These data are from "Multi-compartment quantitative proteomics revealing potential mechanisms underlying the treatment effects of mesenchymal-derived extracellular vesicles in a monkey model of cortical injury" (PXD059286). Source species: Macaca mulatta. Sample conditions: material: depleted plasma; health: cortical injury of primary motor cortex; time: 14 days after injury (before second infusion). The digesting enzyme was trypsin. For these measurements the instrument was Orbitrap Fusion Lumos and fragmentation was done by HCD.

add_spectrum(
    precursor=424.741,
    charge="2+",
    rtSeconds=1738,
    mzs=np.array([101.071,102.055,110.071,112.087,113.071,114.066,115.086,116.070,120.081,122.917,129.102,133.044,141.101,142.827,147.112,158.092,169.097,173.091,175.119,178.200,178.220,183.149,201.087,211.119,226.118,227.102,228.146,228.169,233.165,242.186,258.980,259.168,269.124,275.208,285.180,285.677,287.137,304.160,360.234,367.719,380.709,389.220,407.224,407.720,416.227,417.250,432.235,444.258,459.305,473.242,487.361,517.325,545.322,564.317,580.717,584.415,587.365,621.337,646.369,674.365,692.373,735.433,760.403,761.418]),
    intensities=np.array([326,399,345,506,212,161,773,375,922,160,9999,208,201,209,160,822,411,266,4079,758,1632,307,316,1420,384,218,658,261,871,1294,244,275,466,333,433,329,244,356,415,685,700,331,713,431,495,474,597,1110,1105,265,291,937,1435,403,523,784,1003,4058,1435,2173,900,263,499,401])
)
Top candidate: ARGFLER
Probability correct: 0.99
PTMs: none | Calculated mass: 847.4664 Da | Bonds covered: 6 of 6 | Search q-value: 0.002 | Residues the ladder does not order: none
Labelled peaks: 102.055 [immonium E]; 112.087 [immonium R-NH3]; 120.081 [immonium F]; 158.092 [y1-NH3]; 175.119 [y1]; 211.119 [b2-NH3]; 228.146 [b2]; 287.137 [y2-NH3]; 304.160 [y2]; 380.709 [y6-NH3^2+]; 389.220 [y6^2+]; 416.227 [p-NH3^2+]; 417.250 [y3]; 432.235 [b4]; 517.325 [a5]; 545.322 [b5]; 564.317 [y4]; 621.337 [y5]; 646.369 [a6]; 674.365 [b6]; 760.403 [y6-NH3]